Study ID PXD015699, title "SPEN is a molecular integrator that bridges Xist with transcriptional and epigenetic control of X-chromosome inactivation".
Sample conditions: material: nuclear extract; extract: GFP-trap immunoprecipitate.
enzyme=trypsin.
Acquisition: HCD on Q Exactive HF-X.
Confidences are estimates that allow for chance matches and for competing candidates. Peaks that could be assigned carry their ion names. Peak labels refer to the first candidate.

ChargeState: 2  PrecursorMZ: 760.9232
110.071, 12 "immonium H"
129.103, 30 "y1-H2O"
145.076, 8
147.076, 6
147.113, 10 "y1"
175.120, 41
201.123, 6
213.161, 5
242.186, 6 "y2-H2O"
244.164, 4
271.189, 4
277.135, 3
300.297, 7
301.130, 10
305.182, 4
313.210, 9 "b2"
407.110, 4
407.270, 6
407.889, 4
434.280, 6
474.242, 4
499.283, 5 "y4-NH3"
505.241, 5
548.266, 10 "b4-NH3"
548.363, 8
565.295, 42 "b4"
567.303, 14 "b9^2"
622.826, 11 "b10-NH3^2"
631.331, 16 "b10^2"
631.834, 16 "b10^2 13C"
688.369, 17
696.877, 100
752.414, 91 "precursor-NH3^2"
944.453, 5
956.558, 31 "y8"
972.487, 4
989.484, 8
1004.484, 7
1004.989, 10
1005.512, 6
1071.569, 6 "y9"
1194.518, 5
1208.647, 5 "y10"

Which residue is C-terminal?
K = lysine.

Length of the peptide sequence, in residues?
The peptide has 12 residues.

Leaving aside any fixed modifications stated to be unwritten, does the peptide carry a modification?
No, there is none to report.

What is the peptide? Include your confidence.
- RRHDAQQLQQLK 99%

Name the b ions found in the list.
b2, b4, b9 and b10.

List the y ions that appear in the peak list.
y1, y8, y9 and y10.

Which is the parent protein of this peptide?
Retinitis pigmentosa 9 protein homolog (rp9, P97762), residues 27 to 38.